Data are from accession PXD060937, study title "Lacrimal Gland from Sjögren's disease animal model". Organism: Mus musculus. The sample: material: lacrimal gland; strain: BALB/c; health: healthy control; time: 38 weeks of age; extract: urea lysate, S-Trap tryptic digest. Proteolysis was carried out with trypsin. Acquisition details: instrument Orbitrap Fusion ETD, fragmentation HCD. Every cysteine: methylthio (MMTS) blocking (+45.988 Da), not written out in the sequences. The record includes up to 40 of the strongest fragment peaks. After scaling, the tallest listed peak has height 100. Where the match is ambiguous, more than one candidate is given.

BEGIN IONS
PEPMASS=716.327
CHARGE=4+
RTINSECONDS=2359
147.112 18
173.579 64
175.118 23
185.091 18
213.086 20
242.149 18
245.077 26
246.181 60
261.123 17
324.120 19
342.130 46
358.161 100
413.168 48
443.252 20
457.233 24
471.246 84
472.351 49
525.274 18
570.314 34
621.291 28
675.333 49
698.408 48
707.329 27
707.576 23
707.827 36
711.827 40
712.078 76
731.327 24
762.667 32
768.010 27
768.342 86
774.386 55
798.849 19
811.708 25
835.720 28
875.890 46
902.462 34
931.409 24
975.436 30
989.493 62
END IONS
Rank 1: QTEALQNQAQHQEDDHSQVEELER
Conf.: 90%
Elemental formula: C115H180N38O48; Monoisotopic mass: 2861.2812 Da; Organism: Mus musculus; Measured neutral mass: 2861.279 Da; Order not fixed by the main ion series: Q1-A4, L5-Q6, N7-Q8, A9-Q10, H11-D14, D15-H16, Q18-V19, E20-E23
Marked peaks:
* 175.118 = y1
* 213.086 = b2-NH3
* 242.149 = internal-LQ
* 245.077 = internal-ED
* 342.130 = b3-NH3
* 358.161 = internal-VEE
* 413.168 = b4-NH3
* 471.246 = internal-VEEL
* 525.274 = b5-H2O
* 621.291 = y10^2
* 675.333 = y5
* 711.827 = parent-H2O^4
* 712.078 = parent-NH3^4
* 731.327 = y18^3
* 798.849 = y13-NH3^2
* 811.708 = y20^3
* 875.890 = y14^2
* 902.462 = y7
* 931.409 = y15-NH3^2
* 975.436 = y16^2
* 989.493 = y8